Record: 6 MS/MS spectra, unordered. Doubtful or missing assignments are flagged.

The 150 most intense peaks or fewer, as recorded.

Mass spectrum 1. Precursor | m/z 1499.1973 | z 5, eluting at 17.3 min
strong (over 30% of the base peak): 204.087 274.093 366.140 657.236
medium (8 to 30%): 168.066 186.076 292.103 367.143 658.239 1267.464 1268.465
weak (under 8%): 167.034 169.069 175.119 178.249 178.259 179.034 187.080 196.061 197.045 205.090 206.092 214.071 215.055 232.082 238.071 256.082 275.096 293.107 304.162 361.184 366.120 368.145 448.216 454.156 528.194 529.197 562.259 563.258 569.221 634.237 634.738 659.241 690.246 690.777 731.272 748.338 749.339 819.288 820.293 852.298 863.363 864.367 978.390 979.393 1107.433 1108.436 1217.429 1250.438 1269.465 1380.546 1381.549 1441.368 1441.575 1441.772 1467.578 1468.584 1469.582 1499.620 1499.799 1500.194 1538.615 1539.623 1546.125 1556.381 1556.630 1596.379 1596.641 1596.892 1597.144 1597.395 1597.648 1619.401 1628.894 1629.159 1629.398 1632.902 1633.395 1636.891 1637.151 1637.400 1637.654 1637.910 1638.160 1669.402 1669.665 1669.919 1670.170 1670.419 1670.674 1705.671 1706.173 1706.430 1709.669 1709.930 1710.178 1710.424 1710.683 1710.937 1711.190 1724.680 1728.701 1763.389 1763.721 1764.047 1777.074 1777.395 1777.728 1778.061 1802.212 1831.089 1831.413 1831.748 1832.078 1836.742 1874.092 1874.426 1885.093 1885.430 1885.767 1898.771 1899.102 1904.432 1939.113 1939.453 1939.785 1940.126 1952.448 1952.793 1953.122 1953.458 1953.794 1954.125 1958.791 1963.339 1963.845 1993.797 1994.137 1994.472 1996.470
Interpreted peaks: nothing assigned
Candidate peptides: no peptide assigned
Neutral mass: 7490.950 Da

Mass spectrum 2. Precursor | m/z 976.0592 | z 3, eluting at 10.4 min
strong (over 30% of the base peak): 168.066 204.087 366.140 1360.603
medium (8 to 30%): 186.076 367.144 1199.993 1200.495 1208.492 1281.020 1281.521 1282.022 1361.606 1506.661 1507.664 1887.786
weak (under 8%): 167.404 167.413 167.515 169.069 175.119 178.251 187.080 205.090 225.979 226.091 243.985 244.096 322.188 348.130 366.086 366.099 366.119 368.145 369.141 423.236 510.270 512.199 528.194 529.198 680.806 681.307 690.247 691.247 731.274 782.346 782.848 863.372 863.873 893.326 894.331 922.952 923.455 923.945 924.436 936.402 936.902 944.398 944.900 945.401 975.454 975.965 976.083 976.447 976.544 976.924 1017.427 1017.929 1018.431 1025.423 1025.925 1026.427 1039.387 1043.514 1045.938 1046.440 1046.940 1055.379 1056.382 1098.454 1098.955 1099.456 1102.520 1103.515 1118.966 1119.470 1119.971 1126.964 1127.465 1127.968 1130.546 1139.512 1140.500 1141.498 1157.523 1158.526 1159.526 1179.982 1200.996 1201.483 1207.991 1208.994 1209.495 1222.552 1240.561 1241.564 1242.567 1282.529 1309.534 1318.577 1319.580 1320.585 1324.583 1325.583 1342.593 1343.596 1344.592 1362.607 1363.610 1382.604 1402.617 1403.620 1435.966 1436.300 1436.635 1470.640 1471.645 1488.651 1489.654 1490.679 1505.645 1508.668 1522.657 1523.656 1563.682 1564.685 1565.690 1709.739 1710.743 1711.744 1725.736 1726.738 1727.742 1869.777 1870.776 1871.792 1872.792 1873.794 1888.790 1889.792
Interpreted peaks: nothing assigned
Candidate peptides: unknown
Neutral mass: 2925.156 Da

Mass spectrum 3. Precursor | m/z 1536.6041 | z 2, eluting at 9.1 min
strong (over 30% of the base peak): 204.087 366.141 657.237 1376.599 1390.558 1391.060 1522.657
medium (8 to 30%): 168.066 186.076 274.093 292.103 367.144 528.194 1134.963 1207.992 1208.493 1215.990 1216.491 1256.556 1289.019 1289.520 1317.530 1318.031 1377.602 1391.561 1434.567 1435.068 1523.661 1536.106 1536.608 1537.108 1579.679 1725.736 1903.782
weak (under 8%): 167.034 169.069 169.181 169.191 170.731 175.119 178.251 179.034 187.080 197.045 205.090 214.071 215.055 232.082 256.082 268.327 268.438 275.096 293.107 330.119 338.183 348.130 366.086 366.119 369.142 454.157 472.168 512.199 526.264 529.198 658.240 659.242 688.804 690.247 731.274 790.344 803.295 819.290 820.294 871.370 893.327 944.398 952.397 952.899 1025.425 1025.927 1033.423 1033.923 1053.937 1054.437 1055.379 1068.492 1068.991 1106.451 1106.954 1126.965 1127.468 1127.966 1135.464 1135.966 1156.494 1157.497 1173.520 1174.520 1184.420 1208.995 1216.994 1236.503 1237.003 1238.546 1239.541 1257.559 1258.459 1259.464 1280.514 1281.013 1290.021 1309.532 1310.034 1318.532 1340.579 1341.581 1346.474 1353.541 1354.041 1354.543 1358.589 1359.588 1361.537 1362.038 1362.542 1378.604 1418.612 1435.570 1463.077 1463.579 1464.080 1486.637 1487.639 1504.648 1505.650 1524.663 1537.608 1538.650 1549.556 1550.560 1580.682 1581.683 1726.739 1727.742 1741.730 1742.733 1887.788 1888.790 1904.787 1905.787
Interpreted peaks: 366.141 ox HexHexNAc | 204.087 ox HexNAc | 657.237 ox HexHexNAcNeuAc | 1376.599 Y1 | 1522.657 Y1+Fuc | 274.093 ox NeuAc-H2O | 168.066 ox HexNAc-2H2O | 1536.608 prec(2+) 13C | 1536.106 prec(2+) | 1523.661 Y1+Fuc 13C | 1377.602 Y1 13C | 186.076 ox HexNAc-H2O | 292.103 ox NeuAc | 1537.108 prec(2+) 13C2 | 1579.679 Y2 | 1725.736 Y2+Fuc | 528.194 ox Hex2HexNAc | 1903.782 Y4 | 367.144 ox HexHexNAc 13C | 658.240 ox HexHexNAcNeuAc 13C | 1741.730 Y3 | 1173.520 Y0 | 1726.739 Y2+Fuc 13C | 1580.682 Y2 13C | 1904.787 Y4 13C | 1524.663 Y1+Fuc 13C2 | 205.090 ox HexNAc 13C | 1742.733 Y3 13C | 1378.604 Y1 13C2 | 952.397 Y4(2+) | 1174.520 Y0 13C | 512.199 ox HexHexNAcFuc | 275.096 ox NeuAc-H2O 13C | 1033.423 Y5(2+) | 952.899 Y4(2+) 13C | 526.264 y4 | 871.370 Y3(2+) | 175.119 y1 | 790.344 Y2(2+) | 169.069 ox HexNAc-2H2O 13C | 369.142 b3-H2O | 529.198 ox Hex2HexNAc 13C | 1905.787 Y4 13C2 | 1033.923 Y5(2+) 13C | 1537.608 prec(2+) 13C3 | 1727.742 Y2+Fuc 13C2 | 187.080 ox HexNAc-H2O 13C | 1581.683 Y2 13C2 | 293.107 ox NeuAc 13C | 659.242 ox HexHexNAcNeuAc 13C2
Candidate peptides: {"EEQFN[+1897.6821]STYR selected as M+1": "good, 90%"}
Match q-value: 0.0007; Neutral mass: 3071.194 Da (M+1 peak); Order not fixed by the main ion series: E1-N5, S6-Y8

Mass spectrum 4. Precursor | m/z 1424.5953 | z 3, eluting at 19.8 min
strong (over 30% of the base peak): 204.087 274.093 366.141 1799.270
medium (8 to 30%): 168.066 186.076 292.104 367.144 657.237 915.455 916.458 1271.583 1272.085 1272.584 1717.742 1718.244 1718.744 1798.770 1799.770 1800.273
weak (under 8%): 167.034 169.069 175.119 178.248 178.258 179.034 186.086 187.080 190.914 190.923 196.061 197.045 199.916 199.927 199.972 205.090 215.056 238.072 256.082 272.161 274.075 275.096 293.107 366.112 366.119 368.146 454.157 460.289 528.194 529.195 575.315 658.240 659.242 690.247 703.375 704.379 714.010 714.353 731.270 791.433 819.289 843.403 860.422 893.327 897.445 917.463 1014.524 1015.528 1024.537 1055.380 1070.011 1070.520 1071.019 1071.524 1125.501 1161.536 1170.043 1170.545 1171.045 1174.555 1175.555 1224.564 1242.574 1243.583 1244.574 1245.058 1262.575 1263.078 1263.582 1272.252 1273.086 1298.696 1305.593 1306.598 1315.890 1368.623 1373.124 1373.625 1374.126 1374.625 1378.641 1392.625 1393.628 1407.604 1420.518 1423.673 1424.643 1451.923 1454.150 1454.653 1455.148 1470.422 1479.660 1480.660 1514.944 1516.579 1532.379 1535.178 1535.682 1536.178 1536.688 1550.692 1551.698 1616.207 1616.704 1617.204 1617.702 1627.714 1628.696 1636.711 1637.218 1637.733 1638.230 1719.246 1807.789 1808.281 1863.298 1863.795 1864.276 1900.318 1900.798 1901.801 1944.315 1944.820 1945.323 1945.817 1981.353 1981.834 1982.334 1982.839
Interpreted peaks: 366.141 ox HexHexNAc | 204.087 ox HexNAc | 915.455 y8 | 168.066 ox HexNAc-2H2O | 1271.583 Y1(2+) | 1272.085 Y1(2+) 13C | 186.076 ox HexNAc-H2O | 367.144 ox HexHexNAc 13C | 1272.584 Y1(2+) 13C2 | 916.458 y8 13C | 1616.704 Y5(2+) 13C | 528.194 ox Hex2HexNAc | 1535.682 Y4(2+) 13C | 1535.178 Y4(2+) | 1617.204 Y5(2+) 13C2 | 1536.178 Y4(2+) 13C2 | 1479.660 y13 | 1174.555 y10 | 205.090 ox HexNAc 13C | 1616.207 Y5(2+) | 703.375 y6 | 1014.524 y9 | 1273.086 Y1(2+) 13C3 | 1392.625 y12 | 1373.124 Y2(2+) | 1373.625 Y2(2+) 13C | 1170.043 Y0(2+) | 1170.545 Y0(2+) 13C | 1171.045 Y0(2+) 13C2 | 1454.653 Y3(2+) 13C | 1305.593 y11 | 460.289 y4 | 1393.628 y12 13C | 1374.126 Y2(2+) 13C2 | 1454.150 Y3(2+) | 1480.660 y13 13C | 175.119 y1 | 1455.148 Y3(2+) 13C2 | 169.069 ox HexNAc-2H2O 13C | 1550.692 y14 | 1617.702 Y5(2+) 13C3 | 1536.688 Y4(2+) 13C3 | 1175.555 y10 13C | 917.463 y8 13C2 | 1015.528 y9 13C | 368.146 ox HexHexNAc 13C2 | 575.315 y5 | 843.403 b8-NH3 | 1551.698 y14 13C | 1636.711 b15 | 1407.604 b13-NH3 | 1306.598 y11 13C | 529.195 ox Hex2HexNAc 13C | 187.080 ox HexNAc-H2O 13C | 860.422 b8 | 186.086 internal NA | 1374.625 Y2(2+) 13C3 | 704.379 y6 13C
Candidate peptides: {"GLTFQQNASSMC[+57.0215]VPDQDTAIR with an N-glycan of about 1931 Da, composition not settled, taking the precursor as the M+2 isotope peak": "good, 90%"}
Neutral mass: 4270.764 Da

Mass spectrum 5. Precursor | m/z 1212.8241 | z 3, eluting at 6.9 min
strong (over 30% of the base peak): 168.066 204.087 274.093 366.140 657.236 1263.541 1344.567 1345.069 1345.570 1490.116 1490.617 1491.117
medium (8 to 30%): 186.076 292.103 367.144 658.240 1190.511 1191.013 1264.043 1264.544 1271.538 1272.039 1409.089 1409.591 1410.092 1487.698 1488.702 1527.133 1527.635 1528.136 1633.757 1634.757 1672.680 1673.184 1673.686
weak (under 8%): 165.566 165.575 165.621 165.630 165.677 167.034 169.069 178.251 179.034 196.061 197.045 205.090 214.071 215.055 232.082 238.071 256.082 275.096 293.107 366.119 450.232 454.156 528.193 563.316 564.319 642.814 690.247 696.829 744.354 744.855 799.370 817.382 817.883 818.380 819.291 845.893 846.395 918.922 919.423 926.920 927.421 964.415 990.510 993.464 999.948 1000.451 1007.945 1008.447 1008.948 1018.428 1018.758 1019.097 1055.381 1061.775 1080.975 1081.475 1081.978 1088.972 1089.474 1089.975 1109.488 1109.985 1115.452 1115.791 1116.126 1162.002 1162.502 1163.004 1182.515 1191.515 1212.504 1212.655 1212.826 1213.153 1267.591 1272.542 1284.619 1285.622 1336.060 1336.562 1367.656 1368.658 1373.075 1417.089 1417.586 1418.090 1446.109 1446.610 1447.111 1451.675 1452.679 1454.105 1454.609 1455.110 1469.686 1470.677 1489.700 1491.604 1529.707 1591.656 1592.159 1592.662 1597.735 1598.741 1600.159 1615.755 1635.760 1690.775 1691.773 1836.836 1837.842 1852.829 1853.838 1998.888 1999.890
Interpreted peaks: 366.140 ox HexHexNAc | 204.087 ox HexNAc | 274.093 ox NeuAc-H2O | 657.236 ox HexHexNAcNeuAc | 168.066 ox HexNAc-2H2O | 1487.698 Y1 | 292.103 ox NeuAc | 1633.757 Y1+Fuc | 186.076 ox HexNAc-H2O | 1488.702 Y1 13C | 1634.757 Y1+Fuc 13C | 367.144 ox HexHexNAc 13C | 658.240 ox HexHexNAcNeuAc 13C | 1007.945 Y4(2+) | 817.382 b7-H2O | 744.354 Y1(2+) | 1008.447 Y4(2+) 13C | 528.193 ox Hex2HexNAc | 1284.619 Y0 | 563.316 y5 | 275.096 ox NeuAc-H2O 13C | 205.090 ox HexNAc 13C | 1088.972 Y5(2+) | 1089.474 Y5(2+) 13C | 845.893 Y2(2+) | 926.920 Y3(2+) | 744.855 Y1(2+) 13C | 1852.829 Y3 | 1008.948 Y4(2+) 13C2 | 918.922 Y2+Fuc(2+) | 1489.700 Y1 13C2 | 1690.775 Y2 | 846.395 Y2(2+) 13C | 1635.760 Y1+Fuc 13C2 | 927.421 Y3(2+) 13C | 1285.622 Y0 13C | 919.423 Y2+Fuc(2+) 13C | 642.814 Y0(2+) | 1691.773 Y2 13C | 293.107 ox NeuAc 13C | 1836.836 Y2+Fuc | 169.069 ox HexNAc-2H2O 13C | 564.319 y5 13C | 993.464 y9 | 1837.842 Y2+Fuc 13C | 1089.975 Y5(2+) 13C2 | 818.380 b7-H2O 13C | 1853.838 Y3 13C
Candidate peptides: {"YKN[+2350.8304]NSDISSTR selected as M+1": "good, 90%"}
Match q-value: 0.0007; Neutral mass: 3635.450 Da (M+1 peak); Order not fixed by the main ion series: Y1-K2, N3-D6, I7-R11

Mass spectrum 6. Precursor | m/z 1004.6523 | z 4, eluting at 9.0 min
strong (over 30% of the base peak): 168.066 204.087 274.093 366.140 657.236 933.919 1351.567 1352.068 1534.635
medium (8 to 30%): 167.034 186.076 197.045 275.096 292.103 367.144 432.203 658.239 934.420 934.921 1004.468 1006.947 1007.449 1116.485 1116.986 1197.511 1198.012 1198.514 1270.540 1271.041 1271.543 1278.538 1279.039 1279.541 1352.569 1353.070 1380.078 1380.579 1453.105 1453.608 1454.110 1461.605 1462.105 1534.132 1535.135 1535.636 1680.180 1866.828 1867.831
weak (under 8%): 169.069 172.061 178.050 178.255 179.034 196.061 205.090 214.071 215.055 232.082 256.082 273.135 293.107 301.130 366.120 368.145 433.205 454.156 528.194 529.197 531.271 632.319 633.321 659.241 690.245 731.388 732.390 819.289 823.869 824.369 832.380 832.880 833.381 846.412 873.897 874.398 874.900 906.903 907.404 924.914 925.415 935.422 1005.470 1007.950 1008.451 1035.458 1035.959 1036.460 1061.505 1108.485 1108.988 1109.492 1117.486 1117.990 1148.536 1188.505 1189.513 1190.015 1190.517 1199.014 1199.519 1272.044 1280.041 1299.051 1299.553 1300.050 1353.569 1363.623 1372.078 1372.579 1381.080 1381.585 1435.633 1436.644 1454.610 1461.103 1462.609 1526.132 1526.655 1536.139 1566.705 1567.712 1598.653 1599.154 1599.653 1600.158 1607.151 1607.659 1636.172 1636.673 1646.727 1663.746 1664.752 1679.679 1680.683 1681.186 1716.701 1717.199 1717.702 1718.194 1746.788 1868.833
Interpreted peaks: 366.140 ox HexHexNAc | 204.087 ox HexNAc | 274.093 ox NeuAc-H2O | 657.236 ox HexHexNAcNeuAc | 933.919 Y1(2+) | 168.066 ox HexNAc-2H2O | 292.103 ox NeuAc | 934.420 Y1(2+) 13C | 1197.511 Y4(2+) | 1278.538 Y5(2+) | 1279.039 Y5(2+) 13C | 1198.012 Y4(2+) 13C | 186.076 ox HexNAc-H2O | 432.203 y3 | 1198.514 Y4(2+) 13C2 | 1866.828 Y1 | 1007.449 Y1+Fuc(2+) 13C | 1006.947 Y1+Fuc(2+) | 934.921 Y1(2+) 13C2 | 1867.831 Y1 13C | 1279.541 Y5(2+) 13C2 | 367.144 ox HexHexNAc 13C | 1116.485 Y3(2+) | 658.239 ox HexHexNAcNeuAc 13C | 275.096 ox NeuAc-H2O 13C | 1116.986 Y3(2+) 13C | 1035.458 Y2(2+) | 1035.959 Y2(2+) 13C | 1007.950 Y1+Fuc(2+) 13C2 | 528.194 ox Hex2HexNAc | 205.090 ox HexNAc 13C | 1868.833 Y1 13C2 | 832.380 Y0(2+) | 301.130 b2 | 1117.486 Y3(2+) 13C2 | 731.388 y6 | 832.880 Y0(2+) 13C | 632.319 y5 | 1199.014 Y4(2+) 13C3 | 1280.041 Y5(2+) 13C3 | 1108.485 Y2+Fuc(2+) | 1663.746 Y0 | 1036.460 Y2(2+) 13C2 | 273.135 a2 | 293.107 ox NeuAc 13C | 1664.752 Y0 13C | 1108.988 Y2+Fuc(2+) 13C | 433.205 y3 13C | 935.422 Y1(2+) 13C3 | 833.381 Y0(2+) 13C2 | 368.145 ox HexHexNAc 13C2 | 732.390 y6 13C | 1363.623 y12 | 1008.451 Y1+Fuc(2+) 13C3 | 531.271 y4 | 1148.536 y10 | 659.241 ox HexHexNAcNeuAc 13C2 | 169.069 ox HexNAc-2H2O 13C | 1061.505 y9 | 1109.492 Y2+Fuc(2+) 13C2 | 529.197 ox Hex2HexNAc 13C | 1117.990 Y3(2+) 13C3 | 633.321 y5 13C | 846.412 y7
Candidate peptides: {"HYTN[+2350.8304]SSQDVTVPC[+57.0215]R selected as M+1": "good, 90%"}
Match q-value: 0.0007; Neutral mass: 4014.580 Da (M+1 peak); Order not fixed by the main ion series: H1-Y2, T3-N4, S6-Q7, P12-R14

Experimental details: This sample is of Homo sapiens origin. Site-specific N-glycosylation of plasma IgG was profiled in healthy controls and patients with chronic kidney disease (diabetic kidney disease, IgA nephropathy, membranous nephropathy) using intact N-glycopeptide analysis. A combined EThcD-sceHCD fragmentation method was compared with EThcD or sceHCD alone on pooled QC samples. Peptides were produced with trypsin as the protease. Which instrument and fragmentation? Orbitrap Fusion Lumos and HCD.